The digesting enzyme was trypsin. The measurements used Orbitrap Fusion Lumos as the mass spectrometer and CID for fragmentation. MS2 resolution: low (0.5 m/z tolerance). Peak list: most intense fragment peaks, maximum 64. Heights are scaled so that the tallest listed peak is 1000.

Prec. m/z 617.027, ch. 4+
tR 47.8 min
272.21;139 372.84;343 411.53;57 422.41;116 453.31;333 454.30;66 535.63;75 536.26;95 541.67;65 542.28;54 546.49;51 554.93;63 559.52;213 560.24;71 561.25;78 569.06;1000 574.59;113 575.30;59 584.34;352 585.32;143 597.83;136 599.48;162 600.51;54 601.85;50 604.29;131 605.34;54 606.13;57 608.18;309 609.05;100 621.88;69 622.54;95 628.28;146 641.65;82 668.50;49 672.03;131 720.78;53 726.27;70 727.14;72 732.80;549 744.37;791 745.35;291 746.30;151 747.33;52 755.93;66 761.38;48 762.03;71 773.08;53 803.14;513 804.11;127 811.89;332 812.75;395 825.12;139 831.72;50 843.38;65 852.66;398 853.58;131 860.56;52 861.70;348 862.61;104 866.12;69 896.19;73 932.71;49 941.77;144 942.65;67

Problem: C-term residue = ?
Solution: R, arginine.

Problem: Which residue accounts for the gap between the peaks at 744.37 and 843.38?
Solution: With a residue mass of 99.07, valine (V) matches the gap of 99.01.

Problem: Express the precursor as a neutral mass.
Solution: 2464.079 Da, i.e. (m/z − 1.00728) × 4.

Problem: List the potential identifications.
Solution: STMHWVSAQHAVDATVC[Carbamidomethyl]MYDR (99%)

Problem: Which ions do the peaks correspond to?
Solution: 272.21 [y2-H2O]; 372.84 [y5++]; 422.41 [y6++]; 453.31 [y3]; 454.30 [y3 isotope]; 584.34 [y4]; 585.32 [y4 isotope]; 628.28 [b17+++]; 668.50 [b12++]; 672.03 [b18+++]; 744.37 [y5]; 745.35 [y5 isotope]; 761.38 [b14++]; 803.14 [b15-H2O++]; 811.89 [b15++]; 843.38 [y6]; 852.66 [b16-H2O++]; 861.70 [b16++]; 941.77 [b17++]

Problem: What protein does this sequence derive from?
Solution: Glutamine--tRNA ligase (H641_09418, U1F825), residues 460 to 480 (shared; other genes: 1).

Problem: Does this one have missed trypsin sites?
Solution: There are none.